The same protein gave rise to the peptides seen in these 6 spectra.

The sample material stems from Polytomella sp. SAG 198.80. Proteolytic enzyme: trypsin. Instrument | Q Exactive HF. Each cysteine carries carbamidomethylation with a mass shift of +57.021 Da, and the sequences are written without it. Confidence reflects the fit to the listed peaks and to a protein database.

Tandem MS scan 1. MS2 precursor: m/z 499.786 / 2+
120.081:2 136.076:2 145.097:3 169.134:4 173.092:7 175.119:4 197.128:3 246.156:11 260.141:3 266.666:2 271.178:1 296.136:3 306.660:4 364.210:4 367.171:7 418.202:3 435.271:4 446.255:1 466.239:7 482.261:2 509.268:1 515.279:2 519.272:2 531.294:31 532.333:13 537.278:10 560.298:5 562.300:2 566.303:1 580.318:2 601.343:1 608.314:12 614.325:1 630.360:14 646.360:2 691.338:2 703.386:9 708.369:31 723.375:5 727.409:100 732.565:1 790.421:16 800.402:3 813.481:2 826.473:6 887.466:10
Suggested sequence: TAVPVLGDAR
How sure: very high, 99%
Annotated peaks:
- 175.119: y1+
- 246.156: y2+
- 418.202: y4+
- 531.294: y5+
- 630.360: y6+
- 727.409: y7+
- 364.210: y7++
- 826.473: y8+
- 173.092: b2+
- 145.097: a2+
- 169.134: int VP-CO
- 197.128: int VP
- 482.261: int PVLGD

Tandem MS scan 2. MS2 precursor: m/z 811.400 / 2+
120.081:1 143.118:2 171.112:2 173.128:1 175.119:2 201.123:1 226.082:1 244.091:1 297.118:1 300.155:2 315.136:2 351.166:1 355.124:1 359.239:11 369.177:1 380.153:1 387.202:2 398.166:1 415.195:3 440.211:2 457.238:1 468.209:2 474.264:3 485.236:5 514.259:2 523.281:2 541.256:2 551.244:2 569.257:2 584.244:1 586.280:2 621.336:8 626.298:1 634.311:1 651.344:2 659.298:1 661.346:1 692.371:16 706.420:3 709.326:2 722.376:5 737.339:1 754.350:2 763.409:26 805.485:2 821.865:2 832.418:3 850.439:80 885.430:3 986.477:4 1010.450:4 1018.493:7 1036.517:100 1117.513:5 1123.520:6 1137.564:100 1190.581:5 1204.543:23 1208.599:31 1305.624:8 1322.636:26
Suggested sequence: GLENATWSAAFDAIR
How sure: very high, 99%
Annotated peaks:
- 175.119: y1+
- 359.239: y3+
- 474.264: y4+
- 621.336: y5+
- 692.371: y6+
- 763.409: y7+
- 850.439: y8+
- 1036.517: y9+
- 1137.564: y10+
- 1208.599: y11+
- 1322.636: y12+
- 171.112: b2+
- 300.155: b3+
- 485.236: b5+
- 586.280: b6+
- 457.238: y4-NH3+
- 1190.581: y11-H2O+
- 1305.624: y12-NH3+
- 468.209: b5-NH3+
- 569.257: b6-NH3+
- 754.350: b7-H2O+
- 143.118: a2+
- 226.082: int EN-H2O
- 244.091: int EN
- 120.081: imm F

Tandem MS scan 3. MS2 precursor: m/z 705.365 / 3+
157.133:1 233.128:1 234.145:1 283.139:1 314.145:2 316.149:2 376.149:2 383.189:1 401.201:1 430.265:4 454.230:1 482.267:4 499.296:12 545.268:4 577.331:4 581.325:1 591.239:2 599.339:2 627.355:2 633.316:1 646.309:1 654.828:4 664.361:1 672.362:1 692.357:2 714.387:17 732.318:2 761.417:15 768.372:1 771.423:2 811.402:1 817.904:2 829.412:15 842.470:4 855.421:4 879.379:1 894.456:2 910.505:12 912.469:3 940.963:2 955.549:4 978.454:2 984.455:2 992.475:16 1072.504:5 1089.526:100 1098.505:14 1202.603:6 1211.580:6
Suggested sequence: ALSEVVGQQLPYDSQPQVR
How sure: very high, 99%
Annotated peaks:
- 499.296: y4+
- 627.355: y5+
- 714.387: y6+
- 829.412: y7+
- 992.475: y8+
- 1089.526: y9+
- 545.268: y9++
- 1202.603: y10+
- 401.201: b4+
- 599.339: b6+
- 912.469: b9+
- 811.402: y7-H2O+
- 1072.504: y9-NH3+
- 383.189: b4-H2O+
- 581.325: b6-H2O+
- 894.456: b9-H2O+
- 157.133: a2+
- 314.145: int GQQ
- 316.149: int SEV
- 376.149: int PYD
- 591.239: int PYDSQ
Probable co-eluting peptide: KSAALNSVAIPANIPPSYVAK, charge 3, m/z 704.40; its peaks: y6+ 664.361, b7+ 672.362, y7+ 761.417, b9+ 842.470, b10+ 955.549

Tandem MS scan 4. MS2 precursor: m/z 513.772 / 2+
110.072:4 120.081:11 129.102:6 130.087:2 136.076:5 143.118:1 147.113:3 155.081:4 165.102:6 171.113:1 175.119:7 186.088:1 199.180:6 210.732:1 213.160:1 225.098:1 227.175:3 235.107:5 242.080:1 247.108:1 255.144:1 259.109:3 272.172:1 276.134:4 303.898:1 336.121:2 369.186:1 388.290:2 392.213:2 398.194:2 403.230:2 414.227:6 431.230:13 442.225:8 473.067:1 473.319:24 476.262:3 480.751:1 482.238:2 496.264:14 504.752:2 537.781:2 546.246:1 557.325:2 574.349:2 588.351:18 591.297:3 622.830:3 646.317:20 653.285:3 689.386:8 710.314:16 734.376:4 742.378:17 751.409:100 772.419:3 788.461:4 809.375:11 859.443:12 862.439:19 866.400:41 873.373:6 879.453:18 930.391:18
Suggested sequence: FQYDGLKR
How sure: very high, 99%
Annotated peaks:
- 175.119: y1+
- 473.319: y4+
- 588.351: y5+
- 751.409: y6+
- 276.134: b2+
- 734.376: y6-NH3+
- 862.439: y7-NH3+
- 431.230: y7-H2O++
- 259.109: b2-NH3+
- 143.118: int GL-CO
- 171.113: int GL
- 336.121: int YDG
- 120.081: imm F
- 136.076: imm Y

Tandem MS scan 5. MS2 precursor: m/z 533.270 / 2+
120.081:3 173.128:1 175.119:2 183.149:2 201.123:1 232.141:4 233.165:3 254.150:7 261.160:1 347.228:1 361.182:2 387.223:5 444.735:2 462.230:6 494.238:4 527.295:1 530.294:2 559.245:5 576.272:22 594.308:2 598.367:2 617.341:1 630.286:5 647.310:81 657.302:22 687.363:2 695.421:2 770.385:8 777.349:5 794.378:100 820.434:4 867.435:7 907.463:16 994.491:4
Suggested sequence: ASLFANTEGR
How sure: very high, 99%
Annotated peaks:
- 175.119: y1+
- 232.141: y2+
- 361.182: y3+
- 462.230: y4+
- 576.272: y5+
- 647.310: y6+
- 794.378: y7+
- 907.463: y8+
- 994.491: y9+
- 559.245: y5-NH3+
- 630.286: y6-NH3+
- 777.349: y7-NH3+
- 254.150: b3-H2O+
- 173.128: int SL-CO
- 201.123: int SL
- 233.165: int LF-CO
- 261.160: int LF
- 120.081: imm F

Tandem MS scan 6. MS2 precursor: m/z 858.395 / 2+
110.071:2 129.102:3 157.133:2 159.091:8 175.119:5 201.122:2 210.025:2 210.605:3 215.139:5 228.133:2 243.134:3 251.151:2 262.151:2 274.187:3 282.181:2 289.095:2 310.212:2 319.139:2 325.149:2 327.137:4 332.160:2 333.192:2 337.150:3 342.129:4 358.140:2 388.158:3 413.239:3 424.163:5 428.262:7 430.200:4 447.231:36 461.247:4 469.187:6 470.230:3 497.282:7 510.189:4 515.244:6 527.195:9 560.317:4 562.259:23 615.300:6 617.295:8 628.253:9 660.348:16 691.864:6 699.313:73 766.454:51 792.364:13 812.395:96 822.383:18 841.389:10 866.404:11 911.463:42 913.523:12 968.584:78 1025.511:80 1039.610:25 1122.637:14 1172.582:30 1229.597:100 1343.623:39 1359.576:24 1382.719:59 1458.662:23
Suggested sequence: EGWNGFNVLHDNASR
How sure: very high, 99%
Annotated peaks:
- 175.119: y1+
- 262.151: y2+
- 333.192: y3+
- 447.231: y4+
- 562.259: y5+
- 699.313: y6+
- 812.395: y7+
- 911.463: y8+
- 1025.511: y9+
- 1172.582: y10+
- 1229.597: y11+
- 615.300: y11++
- 1343.623: y12+
- 430.200: y4-NH3+
- 469.187: b4-H2O+
- 527.195: b5-NH3+
- 251.151: int LH
- 319.139: int NGF
- 110.071: imm H
- 159.091: imm W

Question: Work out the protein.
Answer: 4Fe-4S Mo/W bis-MGD-type domain-containing protein (PPAR00522_LOCUS2517, A0A7S0YAQ0, Polytomella parva).

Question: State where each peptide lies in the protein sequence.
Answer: FQYDGLKR (29-36), GLENATWSAAFDAIR (49-63), EGWNGFNVLHDNASR (238-252), ASLFANTEGR (322-331), TAVPVLGDAR (337-346), ALSEVVGQQLPYDSQPQVR (354-372).

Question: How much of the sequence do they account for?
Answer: The covered part amounts to 77 of 445 residues (17%).